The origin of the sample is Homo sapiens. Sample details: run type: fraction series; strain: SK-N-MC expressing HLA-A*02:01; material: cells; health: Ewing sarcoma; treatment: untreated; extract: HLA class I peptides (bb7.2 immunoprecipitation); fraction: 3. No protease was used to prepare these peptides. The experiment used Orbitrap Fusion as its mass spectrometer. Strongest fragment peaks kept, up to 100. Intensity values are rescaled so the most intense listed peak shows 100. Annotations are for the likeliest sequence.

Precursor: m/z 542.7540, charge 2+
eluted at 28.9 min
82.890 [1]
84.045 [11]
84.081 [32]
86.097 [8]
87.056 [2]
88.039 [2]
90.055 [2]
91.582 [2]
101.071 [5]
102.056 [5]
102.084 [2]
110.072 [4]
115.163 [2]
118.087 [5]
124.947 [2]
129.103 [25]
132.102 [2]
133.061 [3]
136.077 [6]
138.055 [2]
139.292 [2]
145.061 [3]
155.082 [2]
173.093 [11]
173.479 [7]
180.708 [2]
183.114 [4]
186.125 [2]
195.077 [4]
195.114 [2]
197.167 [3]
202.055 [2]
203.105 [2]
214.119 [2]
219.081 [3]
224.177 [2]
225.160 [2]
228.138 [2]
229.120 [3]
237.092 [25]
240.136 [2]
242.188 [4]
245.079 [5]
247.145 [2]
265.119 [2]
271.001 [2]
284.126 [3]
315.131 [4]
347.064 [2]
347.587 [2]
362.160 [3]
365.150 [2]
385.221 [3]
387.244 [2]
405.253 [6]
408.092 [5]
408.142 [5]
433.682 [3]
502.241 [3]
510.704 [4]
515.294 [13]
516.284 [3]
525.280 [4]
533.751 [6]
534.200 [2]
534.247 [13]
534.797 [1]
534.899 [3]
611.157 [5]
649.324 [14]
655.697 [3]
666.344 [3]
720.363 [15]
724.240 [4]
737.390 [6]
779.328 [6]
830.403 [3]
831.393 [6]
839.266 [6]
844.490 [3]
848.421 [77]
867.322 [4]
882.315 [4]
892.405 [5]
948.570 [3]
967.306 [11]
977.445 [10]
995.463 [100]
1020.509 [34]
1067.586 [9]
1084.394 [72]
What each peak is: immonium E-H2O = 84.05 | immonium K-NH3 = 84.08 | immonium L/I = 86.10 | immonium D = 88.04 | y1 = 90.06 | immonium Q = 101.07 | immonium E = 102.06 | immonium Y = 136.08 | y2-CH4SO = 173.09 | y2-H2O = 219.08 | b2-H2O = 224.18 | b2-NH3 = 225.16 | y2 = 237.09 | b2 = 242.19 | int. ED = 245.08 | int. DAQ = 315.13 | y3 = 365.15 | b3-H2O = 387.24 | b3 = 405.25 | int. YED = 408.14 | b4-H2O = 516.28 | parent-H2O(2+) = 533.75 | parent-NH3(2+) = 534.25 | b5 = 649.32 | b6 = 720.36 | y7-CH4SO = 779.33 | b7-H2O = 830.40 | b7-NH3 = 831.39 | b7 = 848.42 | b8-H2O = 977.45 | b8 = 995.46
Top candidate: KLYEDAQM(ox)A
Chance of being right: 99%
Error: +2.6 ppm; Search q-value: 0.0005; Observed mass: 1083.493 Da